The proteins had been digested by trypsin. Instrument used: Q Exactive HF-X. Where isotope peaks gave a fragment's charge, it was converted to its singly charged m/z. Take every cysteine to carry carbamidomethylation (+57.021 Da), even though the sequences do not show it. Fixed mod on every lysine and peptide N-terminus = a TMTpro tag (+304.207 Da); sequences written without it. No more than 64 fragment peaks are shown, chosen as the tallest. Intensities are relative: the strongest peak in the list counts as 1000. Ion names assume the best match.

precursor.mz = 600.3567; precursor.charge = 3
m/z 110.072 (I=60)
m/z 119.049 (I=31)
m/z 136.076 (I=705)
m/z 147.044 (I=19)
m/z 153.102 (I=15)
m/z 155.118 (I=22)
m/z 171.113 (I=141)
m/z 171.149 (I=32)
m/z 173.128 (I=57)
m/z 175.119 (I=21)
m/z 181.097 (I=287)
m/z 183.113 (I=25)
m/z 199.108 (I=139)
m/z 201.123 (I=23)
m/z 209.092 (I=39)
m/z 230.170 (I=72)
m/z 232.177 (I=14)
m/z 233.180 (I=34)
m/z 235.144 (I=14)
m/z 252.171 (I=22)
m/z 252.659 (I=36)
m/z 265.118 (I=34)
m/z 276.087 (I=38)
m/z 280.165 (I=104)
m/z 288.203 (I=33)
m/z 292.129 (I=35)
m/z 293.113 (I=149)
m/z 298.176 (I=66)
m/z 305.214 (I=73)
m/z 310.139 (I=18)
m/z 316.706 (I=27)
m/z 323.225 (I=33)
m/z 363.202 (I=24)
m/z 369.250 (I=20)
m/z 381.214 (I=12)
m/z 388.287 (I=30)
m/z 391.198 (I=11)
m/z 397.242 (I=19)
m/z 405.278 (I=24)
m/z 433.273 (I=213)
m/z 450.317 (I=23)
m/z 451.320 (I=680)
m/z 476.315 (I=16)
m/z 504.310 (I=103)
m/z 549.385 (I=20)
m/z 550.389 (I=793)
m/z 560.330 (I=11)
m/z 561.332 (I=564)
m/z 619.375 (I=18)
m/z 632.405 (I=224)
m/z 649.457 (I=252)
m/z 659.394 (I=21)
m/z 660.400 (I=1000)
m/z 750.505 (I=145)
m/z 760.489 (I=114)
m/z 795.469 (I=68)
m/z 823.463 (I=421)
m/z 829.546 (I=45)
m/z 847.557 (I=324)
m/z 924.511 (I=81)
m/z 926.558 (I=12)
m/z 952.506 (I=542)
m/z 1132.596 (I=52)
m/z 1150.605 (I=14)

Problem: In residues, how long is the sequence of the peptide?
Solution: 11 amino acid residues.

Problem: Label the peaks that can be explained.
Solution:
ion	m/z
immonium Y	136.08
internal PT-CO	171.11
internal TV-CO	173.13
internal PT-H2O	181.10
internal TV-H2O	183.11
internal PT	199.11
internal TV	201.12
internal YE-CO	265.12
internal PTV-H2O	280.17
internal YE	293.11
internal PTV	298.18
intact tag	305.21
internal AGVY	391.20
internal PTVV	397.24
a1	405.28
b1	433.27
y1	451.32
a2	476.32
b2	504.31
y2	550.39
b3	561.33
a4	632.41
y3	649.46
b4	660.40
y4	750.51
a5	795.47
b5	823.46
y5-H2O	829.55
y5	847.56
a6	924.51
b6	952.51
b8-H2O	1132.60
b8	1150.61

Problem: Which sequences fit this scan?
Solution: {"QAGVYEPTVVK": 0.99}